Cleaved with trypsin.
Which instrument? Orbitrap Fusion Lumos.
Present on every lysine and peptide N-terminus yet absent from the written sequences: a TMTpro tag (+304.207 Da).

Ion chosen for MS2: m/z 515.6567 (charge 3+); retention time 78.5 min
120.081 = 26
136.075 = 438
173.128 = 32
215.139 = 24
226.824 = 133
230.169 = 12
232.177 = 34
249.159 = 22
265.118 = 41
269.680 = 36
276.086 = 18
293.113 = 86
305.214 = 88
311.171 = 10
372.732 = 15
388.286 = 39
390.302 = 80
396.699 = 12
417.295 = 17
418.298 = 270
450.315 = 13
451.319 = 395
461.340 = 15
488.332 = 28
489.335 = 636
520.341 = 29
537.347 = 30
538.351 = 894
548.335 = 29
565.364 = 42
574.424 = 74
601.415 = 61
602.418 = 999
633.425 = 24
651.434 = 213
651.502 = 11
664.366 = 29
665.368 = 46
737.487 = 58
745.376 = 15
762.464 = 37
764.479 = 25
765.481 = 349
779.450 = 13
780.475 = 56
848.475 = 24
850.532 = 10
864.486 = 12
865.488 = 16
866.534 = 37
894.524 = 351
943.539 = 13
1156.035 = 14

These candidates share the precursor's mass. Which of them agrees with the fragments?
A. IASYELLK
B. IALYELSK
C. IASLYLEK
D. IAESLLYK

B, i.e. IALYELSK. Series b and y, matched ions: 3 for A, 11 for B, 3 for C and 3 for D.

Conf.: 0.99
Peak identities: 136.08 -> imm(Y), 265.12 -> YE-28 internal, 269.68 -> y2^2, 293.11 -> YE internal, 305.21 -> cleaved tag, 390.30 -> a1, 418.30 -> b1, 451.32 -> y1, 461.34 -> a2, 489.34 -> b2, 520.34 -> y2-18, 538.35 -> y2, 574.42 -> a3, 602.42 -> b3, 633.43 -> y3-18, 651.43 -> y3, 737.49 -> a4, 762.46 -> y4-18, 765.48 -> b4, 780.48 -> y4, 866.53 -> a5, 894.52 -> b5, 943.54 -> y5